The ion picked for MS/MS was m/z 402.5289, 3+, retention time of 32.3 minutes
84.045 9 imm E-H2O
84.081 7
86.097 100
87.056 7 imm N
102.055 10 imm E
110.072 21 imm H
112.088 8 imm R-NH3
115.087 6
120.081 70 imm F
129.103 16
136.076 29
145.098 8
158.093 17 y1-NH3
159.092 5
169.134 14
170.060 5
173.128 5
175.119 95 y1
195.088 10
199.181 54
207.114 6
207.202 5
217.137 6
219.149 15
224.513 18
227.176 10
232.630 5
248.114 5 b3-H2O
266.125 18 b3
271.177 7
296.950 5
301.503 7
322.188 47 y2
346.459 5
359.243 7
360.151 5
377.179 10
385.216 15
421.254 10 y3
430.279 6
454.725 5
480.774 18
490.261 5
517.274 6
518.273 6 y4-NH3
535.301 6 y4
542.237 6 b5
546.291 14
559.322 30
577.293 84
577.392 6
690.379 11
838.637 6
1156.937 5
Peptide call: AGHFEENVFR (99%)
Calculated monoisotopic mass: 1204.5625 Da
Explained intensity: 36%
Species: Streptomyces peucetius
Observed mass: 1204.565 Da

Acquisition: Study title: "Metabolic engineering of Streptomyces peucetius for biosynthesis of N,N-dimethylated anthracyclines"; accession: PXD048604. The sample was prepared from Streptomyces peucetius subsp. caesius. The digestion used trypsin. For these measurements the instrument was Q Exactive HF and fragmentation was done by HCD.